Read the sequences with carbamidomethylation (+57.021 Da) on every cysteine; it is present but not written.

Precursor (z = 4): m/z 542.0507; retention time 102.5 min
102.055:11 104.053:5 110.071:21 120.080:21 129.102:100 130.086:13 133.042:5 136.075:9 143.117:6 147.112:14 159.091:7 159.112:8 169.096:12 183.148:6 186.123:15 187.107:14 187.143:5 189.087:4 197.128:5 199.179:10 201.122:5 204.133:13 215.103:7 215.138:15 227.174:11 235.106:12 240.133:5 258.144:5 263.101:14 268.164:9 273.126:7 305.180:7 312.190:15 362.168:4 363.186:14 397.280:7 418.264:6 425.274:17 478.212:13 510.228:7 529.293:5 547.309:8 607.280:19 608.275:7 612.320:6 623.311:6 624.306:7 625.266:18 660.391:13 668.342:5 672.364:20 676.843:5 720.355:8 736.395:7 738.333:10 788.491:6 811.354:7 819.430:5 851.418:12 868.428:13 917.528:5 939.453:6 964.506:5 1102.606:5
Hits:
1. VDTGDHVIIINAEKIELTGK | almost certain, 99%
Mods: none
Formula: C95H161N25O32
Precursor error: -0.1 ppm
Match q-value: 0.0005
Organism: Bacillus subtilis
Precursor neutral mass: 2164.174 Da
Peptide ends: one end was not made by the enzyme
Residues the ladder does not order: V1-D2, T3-I10, N11-A12
Explained peaks: y1 at 147.112, y2 at 204.133, y3 at 305.180, y4 at 418.264, y5 at 547.309, y6 at 660.391, y7 at 788.491, y8 at 917.528, y10 at 1102.606, b2 at 215.103, y1-18 at 129.102, y1-17 at 130.086, y2-18 at 186.123, y4-17^2 at 201.122, y5-18 at 529.293, a2 at 187.107, imm. E at 102.055, imm. H at 110.071

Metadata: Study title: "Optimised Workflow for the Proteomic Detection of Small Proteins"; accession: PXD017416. The sample under study is from Bacillus subtilis subsp. subtilis str. 168. The sample: strain: 168 trp+; material: cells (intracellular proteins); extract: Lys-C digest; method: Q Exactive, HCD. MS2 fragmentation method: HCD.